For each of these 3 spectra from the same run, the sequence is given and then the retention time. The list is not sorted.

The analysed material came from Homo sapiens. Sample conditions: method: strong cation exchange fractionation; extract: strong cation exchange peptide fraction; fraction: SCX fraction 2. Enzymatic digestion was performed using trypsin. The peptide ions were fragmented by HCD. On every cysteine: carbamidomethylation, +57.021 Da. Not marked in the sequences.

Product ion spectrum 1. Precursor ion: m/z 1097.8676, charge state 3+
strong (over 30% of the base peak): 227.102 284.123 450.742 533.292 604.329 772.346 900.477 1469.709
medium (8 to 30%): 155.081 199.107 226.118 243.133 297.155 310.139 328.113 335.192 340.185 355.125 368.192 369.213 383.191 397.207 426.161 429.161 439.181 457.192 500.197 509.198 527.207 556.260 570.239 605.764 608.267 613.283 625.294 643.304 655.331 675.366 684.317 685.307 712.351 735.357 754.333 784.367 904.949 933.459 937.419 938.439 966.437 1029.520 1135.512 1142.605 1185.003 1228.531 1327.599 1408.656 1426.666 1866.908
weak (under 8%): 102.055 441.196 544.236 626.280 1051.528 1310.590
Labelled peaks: 102.055 [immonium E], 155.081 [int GP], 199.107 [int PT], 226.118 [int PQ], 227.102 [int EP], 243.133 [int EL], 284.123 [int GPE], 297.155 [int PQA], 328.113 [int PDD], 335.192 [y(3)], 340.185 [int PEL], 355.125 [b(3)-NH3], 368.192 [int PQAA], 383.191 [int VGPE], 397.207 [int GPEL], 426.161 [b(4)-NH3], 441.196 [int LPDD], 450.742 [y(9)²⁺], 457.192 [int EPET], 527.207 [b(5)-NH3], 533.292 [y(5)], 544.236 [b(5)], 556.260 [int PETEV], 570.239 [int PDDLE], 604.329 [y(6)], 625.294 [b(6)-H2O], 626.280 [b(6)-NH3], 643.304 [b(6)], 655.331 [int PETEVV], 675.366 [y(7)], 735.357 [y(14)²⁺], 754.333 [b(7)-H2O], 772.346 [b(7)], 900.477 [y(9)], 904.949 [y(17)²⁺], 933.459 [y(18)²⁺], 1029.520 [y(10)], 1142.605 [y(11)], 1228.531 [b(11)], 1327.599 [b(12)], 1408.656 [b(13)-H2O], 1426.666 [b(13)], 1469.709 [y(14)]
Best match: QQDATVEPETEVVGPELPDDLEPQAAPTSTK
P(correct): 99%
Lower-ranked matches: n/a
RT: 111.7 min

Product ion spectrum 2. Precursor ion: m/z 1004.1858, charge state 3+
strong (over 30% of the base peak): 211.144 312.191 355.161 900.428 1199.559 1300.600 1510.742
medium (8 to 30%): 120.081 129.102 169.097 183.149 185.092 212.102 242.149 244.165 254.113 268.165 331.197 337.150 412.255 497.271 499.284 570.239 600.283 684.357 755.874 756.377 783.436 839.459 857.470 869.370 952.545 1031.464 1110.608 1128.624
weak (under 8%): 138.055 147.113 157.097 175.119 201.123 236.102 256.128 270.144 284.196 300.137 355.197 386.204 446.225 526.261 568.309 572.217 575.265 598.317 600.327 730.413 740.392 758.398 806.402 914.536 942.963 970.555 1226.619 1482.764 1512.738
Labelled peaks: 129.102 [y(1)-H2O], 147.113 [y(1)], 157.097 [y(3)-H2O²⁺], 169.097 [int AP], 183.149 [int PI-CO], 185.092 [int PS], 201.123 [int TV], 211.144 [int PI], 242.149 [b(2)], 256.128 [int SAP], 270.144 [int TPA], 300.137 [int PAM], 312.191 [int TPI], 331.197 [y(3)], 386.204 [b(4)], 446.225 [y(4)], 499.284 [b(5)], 570.239 [int PLDED], 575.265 [y(5)], 600.283 [y(11)²⁺], 600.327 [b(6)], 740.392 [b(8)-H2O], 755.874 [y(14)²⁺], 756.377 [y(14)²⁺ iso1], 758.398 [b(8)], 806.402 [y(15)²⁺], 839.459 [b(9)-H2O], 857.470 [b(9)], 900.428 [y(8)], 952.545 [b(10)-H2O], 970.555 [b(10)], 1031.464 [y(9)], 1110.608 [b(12)-H2O], 1128.624 [b(12)], 1199.559 [y(11)], 1300.600 [y(12)], 1482.764 [b(16)-H2O], 1510.742 [y(14)]
Best match: IQSGITGTVISAPSSTPITPAMPLDEDPSK
P(correct): 98%
Lower-ranked matches: n/a
RT: 129.1 min

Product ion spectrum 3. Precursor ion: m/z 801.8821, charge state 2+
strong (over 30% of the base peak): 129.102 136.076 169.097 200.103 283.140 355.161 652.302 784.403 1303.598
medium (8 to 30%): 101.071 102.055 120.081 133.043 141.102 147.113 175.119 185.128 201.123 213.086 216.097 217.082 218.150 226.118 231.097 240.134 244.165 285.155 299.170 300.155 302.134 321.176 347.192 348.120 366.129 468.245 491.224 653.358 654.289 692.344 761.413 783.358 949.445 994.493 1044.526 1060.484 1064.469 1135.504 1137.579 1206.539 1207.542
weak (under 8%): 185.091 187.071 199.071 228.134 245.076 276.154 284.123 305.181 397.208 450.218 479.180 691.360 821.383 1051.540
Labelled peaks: 102.055 [immonium E], 129.102 [y(1)-H2O], 147.113 [y(1)], 187.071 [b(2)], 240.134 [int PAA], 300.155 [b(3)], 321.176 [y(3)], 355.161 [int PAAD], 397.208 [b(4)], 450.218 [y(4)], 468.245 [b(5)], 652.302 [y(13)²⁺], 692.344 [y(6)], 821.383 [y(7)], 949.445 [y(9)], 1064.469 [y(10)], 1135.504 [y(11)], 1206.539 [y(12)], 1207.542 [y(12) iso1], 1303.598 [y(13)]
Best match: ADLPAADGAELEESSK
P(correct): 99%
Lower-ranked matches: n/a
RT: 53.4 min